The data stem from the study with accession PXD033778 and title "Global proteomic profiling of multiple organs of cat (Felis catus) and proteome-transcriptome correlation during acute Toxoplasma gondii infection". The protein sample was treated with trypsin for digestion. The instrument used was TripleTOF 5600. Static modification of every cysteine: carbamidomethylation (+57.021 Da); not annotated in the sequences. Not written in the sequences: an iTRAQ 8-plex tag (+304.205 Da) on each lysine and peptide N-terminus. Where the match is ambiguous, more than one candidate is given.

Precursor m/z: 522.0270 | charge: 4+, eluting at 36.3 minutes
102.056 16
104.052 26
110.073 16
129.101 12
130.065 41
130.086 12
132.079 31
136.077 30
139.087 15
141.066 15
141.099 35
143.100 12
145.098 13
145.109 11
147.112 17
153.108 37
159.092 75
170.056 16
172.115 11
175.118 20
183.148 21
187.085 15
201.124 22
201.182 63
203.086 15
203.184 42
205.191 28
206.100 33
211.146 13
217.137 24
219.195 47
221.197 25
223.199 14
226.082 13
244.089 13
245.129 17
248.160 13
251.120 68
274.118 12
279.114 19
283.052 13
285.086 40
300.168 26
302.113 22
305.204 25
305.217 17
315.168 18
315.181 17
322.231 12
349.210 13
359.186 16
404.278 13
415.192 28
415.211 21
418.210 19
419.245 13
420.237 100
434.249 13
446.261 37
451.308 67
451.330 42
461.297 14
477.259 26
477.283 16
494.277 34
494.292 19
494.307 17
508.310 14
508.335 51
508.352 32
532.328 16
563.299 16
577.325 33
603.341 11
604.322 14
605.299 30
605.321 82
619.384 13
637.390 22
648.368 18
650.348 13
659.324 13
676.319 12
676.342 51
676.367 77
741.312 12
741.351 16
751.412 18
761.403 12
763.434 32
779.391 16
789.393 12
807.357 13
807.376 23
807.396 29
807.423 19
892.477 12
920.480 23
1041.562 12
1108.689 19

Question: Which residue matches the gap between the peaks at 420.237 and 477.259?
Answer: The spacing of 57.022 matches glycine (G), whose residue mass is 57.021.

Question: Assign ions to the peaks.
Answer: y(2) = 508.335, y(3) = 637.390, y(4) = 751.412, b(1) = 420.237, b(2) = 477.259, b(3) = 605.321, b(4) = 676.367, b(5) = 807.396, b(6) = 920.480, y(3)-H2O = 619.384, b(4)-NH3 = 659.324, b(5)-H2O = 789.393, a(3) = 577.325, imm. E = 102.056, imm. M = 104.052, imm. W = 159.092

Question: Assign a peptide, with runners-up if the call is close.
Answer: DGQAMLWDLNEGK (confident, 99%)

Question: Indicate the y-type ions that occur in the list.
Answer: y2, y3 and y4.